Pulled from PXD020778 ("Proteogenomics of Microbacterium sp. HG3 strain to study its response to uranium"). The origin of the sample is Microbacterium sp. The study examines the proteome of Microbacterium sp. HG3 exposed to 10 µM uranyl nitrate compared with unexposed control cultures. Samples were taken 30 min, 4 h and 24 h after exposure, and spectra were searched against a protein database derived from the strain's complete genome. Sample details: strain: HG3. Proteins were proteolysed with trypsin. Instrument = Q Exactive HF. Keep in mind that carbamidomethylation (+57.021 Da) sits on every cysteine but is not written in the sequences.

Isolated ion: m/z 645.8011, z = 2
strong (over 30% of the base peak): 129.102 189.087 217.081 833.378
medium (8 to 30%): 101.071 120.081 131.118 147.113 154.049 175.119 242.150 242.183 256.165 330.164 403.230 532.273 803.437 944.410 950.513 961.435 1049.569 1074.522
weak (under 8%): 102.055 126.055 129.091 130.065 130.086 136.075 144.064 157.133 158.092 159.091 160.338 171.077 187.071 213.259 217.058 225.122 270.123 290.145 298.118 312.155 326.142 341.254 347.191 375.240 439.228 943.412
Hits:
- SELQWDEIDR - almost certain, 99%
Modified residues: none
Theoretical neutral mass: 1289.5888 Da
Matched intensity: 55%
Measured neutral mass: 1289.588 Da
Residues the ladder does not order: S1-E2, W5-D6
Labelled peaks: y1 +R (175.119), y2 +D (290.145), y3 +I (403.230), y4 +E (532.273), y6 +WD (833.378), y7 +Q (961.435), y8 +L (1074.522), b2 +SE (217.081), b3 +L (330.164), y1-NH3 (158.092), y7-NH3 (944.410), b3-H2O (312.155), a2 (189.087), int(LQ) (242.150), Q immonium (101.071), E immonium (102.055), W immonium (159.091)